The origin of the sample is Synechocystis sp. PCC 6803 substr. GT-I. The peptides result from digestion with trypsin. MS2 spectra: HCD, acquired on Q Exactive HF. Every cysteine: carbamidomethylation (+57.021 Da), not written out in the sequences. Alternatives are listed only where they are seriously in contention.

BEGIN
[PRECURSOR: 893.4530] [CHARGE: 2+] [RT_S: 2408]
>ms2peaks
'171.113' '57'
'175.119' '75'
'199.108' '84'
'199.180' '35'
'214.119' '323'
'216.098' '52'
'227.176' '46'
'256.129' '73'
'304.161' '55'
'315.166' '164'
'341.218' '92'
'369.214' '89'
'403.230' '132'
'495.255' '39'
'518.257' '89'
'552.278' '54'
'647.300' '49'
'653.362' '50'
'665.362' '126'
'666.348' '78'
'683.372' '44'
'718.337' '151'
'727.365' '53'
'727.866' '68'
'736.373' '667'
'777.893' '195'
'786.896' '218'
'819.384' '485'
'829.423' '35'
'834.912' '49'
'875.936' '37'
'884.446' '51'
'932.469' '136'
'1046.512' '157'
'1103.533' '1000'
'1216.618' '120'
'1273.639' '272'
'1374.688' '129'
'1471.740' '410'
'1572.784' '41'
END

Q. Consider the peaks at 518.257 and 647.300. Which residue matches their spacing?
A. Peak-to-peak difference 129.043; matches glutamate (E), residue mass 129.043.

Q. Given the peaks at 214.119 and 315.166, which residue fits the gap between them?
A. Gap 101.047: threonine (T), residue mass 101.048.

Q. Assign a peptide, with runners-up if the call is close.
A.
1. VNTPTGIGNITAEDVER: almost certain, 99%

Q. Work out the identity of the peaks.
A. y10 = 1103.533 | y14(2+) = 736.373 | y7 = 819.384 | y14 = 1471.740 | b2 = 214.119 | y12 = 1273.639 | y15(2+) = 786.896 | y15-18(2+) = 777.893 | b3 = 315.166 | y9 = 1046.512 | y6 = 718.337 | y8 = 932.469 | y3 = 403.230 | y13 = 1374.688 | b7-18 = 665.362 | y11 = 1216.618 | int. PTGI = 369.214 | y4 = 518.257 | int. TP = 199.108 | b7-17 = 666.348 | y1 = 175.119 | int. PTG = 256.129 | y14-17(2+) = 727.866 | int. GI = 171.113 | y2 = 304.161 | y14-18(2+) = 727.365 | int. NT = 216.098 | parent-18(2+) = 884.446 | y5 = 647.300 | y16-18(2+) = 834.912 | b7 = 683.372 | y15 = 1572.784 | b5-18 = 495.255

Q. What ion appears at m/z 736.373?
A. m/z 736.373, ion y14(2+), the last 14 residues (PTGIGNITAEDVER), charge 2+.

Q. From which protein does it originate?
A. Phenylalanine--tRNA ligase beta subunit (pheT, P74296), residues 426 to 442.

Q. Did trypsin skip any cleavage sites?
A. It has none.

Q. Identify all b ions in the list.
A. b2, b3 and b7.